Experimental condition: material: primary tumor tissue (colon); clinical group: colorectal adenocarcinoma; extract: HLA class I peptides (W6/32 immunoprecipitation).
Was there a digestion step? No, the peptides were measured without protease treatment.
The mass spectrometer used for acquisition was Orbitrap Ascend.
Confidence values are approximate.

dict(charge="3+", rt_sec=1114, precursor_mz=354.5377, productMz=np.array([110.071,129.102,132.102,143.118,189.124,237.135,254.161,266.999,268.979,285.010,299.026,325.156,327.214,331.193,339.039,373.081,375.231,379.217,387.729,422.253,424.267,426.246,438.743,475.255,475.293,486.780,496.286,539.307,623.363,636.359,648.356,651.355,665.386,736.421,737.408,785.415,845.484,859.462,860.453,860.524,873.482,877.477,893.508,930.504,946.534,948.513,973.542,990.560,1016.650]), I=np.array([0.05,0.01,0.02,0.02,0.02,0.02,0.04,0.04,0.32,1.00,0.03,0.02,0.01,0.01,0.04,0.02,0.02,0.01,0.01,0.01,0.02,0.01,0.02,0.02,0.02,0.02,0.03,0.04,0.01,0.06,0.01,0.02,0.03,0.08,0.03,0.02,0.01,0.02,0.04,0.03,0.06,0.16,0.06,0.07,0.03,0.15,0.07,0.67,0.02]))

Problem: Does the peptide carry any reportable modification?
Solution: No, there is none to report.

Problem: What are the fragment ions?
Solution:
y1 +L 132.102
y2 +G 189.124
y5 +GRH 539.307
y6 +P 636.359
y7 +T 737.408
y8 +R 893.508
y9 +P 990.560
b4 426.246
b7 +PGR 736.421
b8 +H 873.482
b9 +G 930.504
y8-NH3^2 438.743
y9-NH3 973.542
y9-H2O^2 486.780
a8 845.484
internal-PRTPGR 665.386
immonium H 110.071

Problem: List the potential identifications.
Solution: APRTPGRHGL (0.99)

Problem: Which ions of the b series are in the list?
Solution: b4, b7, b8 and b9.